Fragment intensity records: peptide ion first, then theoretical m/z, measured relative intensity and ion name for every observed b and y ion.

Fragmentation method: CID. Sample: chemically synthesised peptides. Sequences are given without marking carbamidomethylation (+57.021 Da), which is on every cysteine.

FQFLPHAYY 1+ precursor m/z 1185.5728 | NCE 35
- Masse 423.203, Int. 4 b3
- Masse 536.287, Int. 2 b4
- Masse 553.241, Int. 6 y4
- Masse 633.340, Int. 2 b5
- Masse 650.293, Int. 100 y5
- Masse 763.377, Int. 9 y6
- Masse 770.398, Int. 16 b6
- Masse 841.436, Int. 72 b7
- Masse 910.446, Int. 11 y7
- Masse 1004.499, Int. 95 b8

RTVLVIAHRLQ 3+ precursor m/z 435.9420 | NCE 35
- Masse 129.582, Int. 1 b2++
- Masse 147.076, Int. 3 y1
- Masse 235.658, Int. 2 b4++
- Masse 258.156, Int. 2 b2
- Masse 260.160, Int. 4 y2
- Masse 277.164, Int. 34 y4++
- Masse 285.192, Int. 5 b5++
- Masse 312.682, Int. 46 y5++
- Masse 341.734, Int. 11 b6++
- Masse 357.224, Int. 8 b3
- Masse 369.224, Int. 29 y6++
- Masse 377.253, Int. 5 b7++
- Masse 416.262, Int. 42 y3
- Masse 418.759, Int. 15 y7++
- Masse 445.782, Int. 5 b8++
- Masse 470.309, Int. 39 b4
- Masse 475.301, Int. 2 y8++
- Masse 523.833, Int. 17 b9++
- Masse 524.835, Int. 13 y9++
- Masse 553.320, Int. 77 y4
- Masse 569.377, Int. 100 b5
- Masse 575.359, Int. 3 y10++
- Masse 580.375, Int. 17 b10++
- Masse 624.358, Int. 70 y5
- Masse 682.461, Int. 34 b6
- Masse 737.442, Int. 16 y6
- Masse 753.498, Int. 13 b7
- Masse 836.510, Int. 1 y7

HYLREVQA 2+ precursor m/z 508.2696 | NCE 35
- Masse 218.114, Int. 2 y2
- Masse 301.130, Int. 30 b2
- Masse 350.182, Int. 2 b5++
- Masse 399.716, Int. 9 b6++
- Masse 414.214, Int. 2 b3
- Masse 446.225, Int. 1 y4
- Masse 463.746, Int. 100 b7++
- Masse 570.315, Int. 1 b4
- Masse 602.326, Int. 6 y5
- Masse 699.357, Int. 3 b5
- Masse 715.410, Int. 46 y6
- Masse 798.426, Int. 14 b6
- Masse 878.473, Int. 27 y7

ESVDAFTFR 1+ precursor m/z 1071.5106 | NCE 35
- Masse 322.187, Int. 1 y2
- Masse 423.235, Int. 1 y3
- Masse 641.341, Int. 100 y5
- Masse 756.367, Int. 2 y6
- Masse 942.468, Int. 18 y8

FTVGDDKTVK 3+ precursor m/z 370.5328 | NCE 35
- Masse 147.113, Int. 2 y1
- Masse 238.166, Int. 4 y4++
- Masse 249.123, Int. 22 b2
- Masse 295.679, Int. 75 y5++
- Masse 347.229, Int. 5 y3
- Masse 348.192, Int. 4 b3
- Masse 353.193, Int. 12 y6++
- Masse 381.703, Int. 15 y7++
- Masse 405.213, Int. 2 b4
- Masse 431.237, Int. 100 y8++
- Masse 432.709, Int. 2 b8++
- Masse 475.324, Int. 2 y4
- Masse 481.761, Int. 54 y9++
- Masse 520.240, Int. 12 b5
- Masse 762.399, Int. 3 y7
- Masse 763.362, Int. 1 b7

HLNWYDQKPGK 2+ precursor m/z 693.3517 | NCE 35
- Masse 251.150, Int. 30 b2
- Masse 301.187, Int. 41 y3
- Masse 365.193, Int. 6 b3
- Masse 415.185, Int. 2 b6++
- Masse 429.282, Int. 9 y4
- Masse 511.259, Int. 2 y8++
- Masse 543.262, Int. 2 b8++
- Masse 551.273, Int. 13 b4
- Masse 557.341, Int. 51 y5
- Masse 568.280, Int. 4 y9++
- Masse 591.788, Int. 8 b9++
- Masse 620.299, Int. 6 b10++
- Masse 624.822, Int. 9 y10++
- Masse 672.367, Int. 16 y6
- Masse 714.336, Int. 11 b5
- Masse 829.363, Int. 100 b6
- Masse 835.431, Int. 21 y7
- Masse 957.421, Int. 15 b7
- Masse 1021.510, Int. 27 y8
- Masse 1085.516, Int. 58 b8
- Masse 1135.553, Int. 74 y9
- Masse 1182.569, Int. 2 b9
- Masse 1239.591, Int. 2 b10
- Masse 1248.637, Int. 7 y10

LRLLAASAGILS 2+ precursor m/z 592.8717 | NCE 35
- Masse 219.134, Int. 18 y2
- Masse 270.192, Int. 3 b2
- Masse 332.218, Int. 1 y3
- Masse 383.277, Int. 4 b3
- Masse 389.239, Int. 3 y4
- Masse 427.266, Int. 17 b9++
- Masse 460.277, Int. 8 y5
- Masse 483.808, Int. 85 b10++
- Masse 496.361, Int. 15 b4
- Masse 536.330, Int. 47 y11++
- Masse 540.350, Int. 92 b11++
- Masse 547.309, Int. 18 y6
- Masse 567.398, Int. 10 b5
- Masse 618.346, Int. 5 y7
- Masse 638.435, Int. 17 b6
- Masse 689.383, Int. 4 y8
- Masse 725.467, Int. 8 b7
- Masse 796.504, Int. 10 b8
- Masse 802.467, Int. 1 y9
- Masse 853.525, Int. 22 b9
- Masse 915.551, Int. 2 y10
- Masse 966.609, Int. 100 b10
- Masse 1071.652, Int. 2 y11
- Masse 1079.693, Int. 2 b11

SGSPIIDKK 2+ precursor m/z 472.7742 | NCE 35
- Masse 145.061, Int. 5 b2
- Masse 147.113, Int. 9 y1
- Masse 232.093, Int. 22 b3
- Masse 275.208, Int. 80 y2
- Masse 308.705, Int. 1 y5++
- Masse 329.146, Int. 2 b4
- Masse 357.231, Int. 96 y6++
- Masse 390.235, Int. 16 y3
- Masse 400.747, Int. 61 y7++
- Masse 429.258, Int. 11 y8++
- Masse 442.230, Int. 12 b5
- Masse 503.319, Int. 22 y4
- Masse 555.314, Int. 9 b6
- Masse 616.403, Int. 12 y5
- Masse 670.341, Int. 43 b7
- Masse 713.456, Int. 100 y6
- Masse 798.436, Int. 6 b8
- Masse 800.488, Int. 7 y7
- Masse 857.509, Int. 1 y8

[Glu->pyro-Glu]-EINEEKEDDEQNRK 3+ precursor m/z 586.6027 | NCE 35
- Masse 209.132, Int. 1 y3++
- Masse 225.123, Int. 11 b2
- Masse 273.161, Int. 15 y4++
- Masse 303.214, Int. 7 y2
- Masse 337.683, Int. 91 y5++
- Masse 339.166, Int. 36 b3
- Masse 395.196, Int. 100 y6++
- Masse 417.257, Int. 37 y3
- Masse 452.710, Int. 39 y7++
- Masse 468.209, Int. 40 b4
- Masse 485.212, Int. 5 b8++
- Masse 517.231, Int. 77 y8++
- Masse 545.315, Int. 39 y4
- Masse 581.278, Int. 4 y9++
- Masse 597.251, Int. 6 b5
- Masse 607.246, Int. 2 b10++
- Masse 645.800, Int. 72 y10++
- Masse 671.276, Int. 2 b11++
- Masse 674.358, Int. 26 y5
- Masse 710.321, Int. 65 y11++
- Masse 725.346, Int. 1 b6
- Masse 728.297, Int. 8 b12++
- Masse 767.342, Int. 57 y12++
- Masse 789.385, Int. 20 y6
- Masse 806.348, Int. 33 b13++
- Masse 823.884, Int. 2 y13++
- Masse 854.389, Int. 15 b7
- Masse 904.412, Int. 9 y7
- Masse 969.416, Int. 45 b8
- Masse 1033.454, Int. 9 y8
- Masse 1084.443, Int. 54 b9
- Masse 1213.485, Int. 3 b10

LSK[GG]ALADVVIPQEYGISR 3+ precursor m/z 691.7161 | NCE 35
- Masse 262.151, Int. 2 y2
- Masse 314.195, Int. 2 b5++
- Masse 432.257, Int. 4 y4
- Masse 443.261, Int. 2 b3
- Masse 456.761, Int. 5 b8++
- Masse 475.241, Int. 100 y8++
- Masse 506.295, Int. 28 b9++
- Masse 514.298, Int. 3 b4
- Masse 531.783, Int. 28 y9++
- Masse 562.837, Int. 31 b10++
- Masse 581.317, Int. 2 y10++
- Masse 595.320, Int. 5 y5
- Masse 611.364, Int. 3 b11++
- Masse 627.382, Int. 6 b5
- Masse 630.851, Int. 2 y11++
- Masse 675.393, Int. 1 b12++
- Masse 698.420, Int. 3 b6
- Masse 724.362, Int. 6 y6
- Masse 739.914, Int. 4 b13++
- Masse 813.446, Int. 3 b7
- Masse 821.446, Int. 3 b14++
- Masse 849.957, Int. 2 b15++
- Masse 852.421, Int. 2 y7
- Masse 906.499, Int. 5 b16++
- Masse 912.515, Int. 8 b8
- Masse 937.013, Int. 1 y16++
- Masse 949.474, Int. 72 y8
- Masse 1011.583, Int. 24 b9
- Masse 1062.558, Int. 8 y9
- Masse 1124.667, Int. 25 b10

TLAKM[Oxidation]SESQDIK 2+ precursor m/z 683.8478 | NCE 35
- Masse 215.139, Int. 2 b2
- Masse 260.197, Int. 45 y2
- Masse 286.176, Int. 1 b3
- Masse 375.224, Int. 6 y3
- Masse 414.271, Int. 7 b4
- Masse 432.710, Int. 3 b8++
- Masse 477.216, Int. 4 y8++
- Masse 503.282, Int. 3 y4
- Masse 554.253, Int. 14 b10++
- Masse 561.307, Int. 5 b5
- Masse 576.782, Int. 2 y10++
- Masse 590.314, Int. 23 y5
- Masse 610.795, Int. 7 b11++
- Masse 633.324, Int. 5 y11++
- Masse 648.339, Int. 6 b6
- Masse 719.357, Int. 7 y6
- Masse 777.381, Int. 10 b7
- Masse 806.389, Int. 24 y7
- Masse 864.413, Int. 5 b8
- Masse 953.424, Int. 16 y8
- Masse 992.472, Int. 6 b9
- Masse 1081.519, Int. 1 y9
- Masse 1107.499, Int. 100 b10
- Masse 1152.557, Int. 1 y10
- Masse 1220.583, Int. 30 b11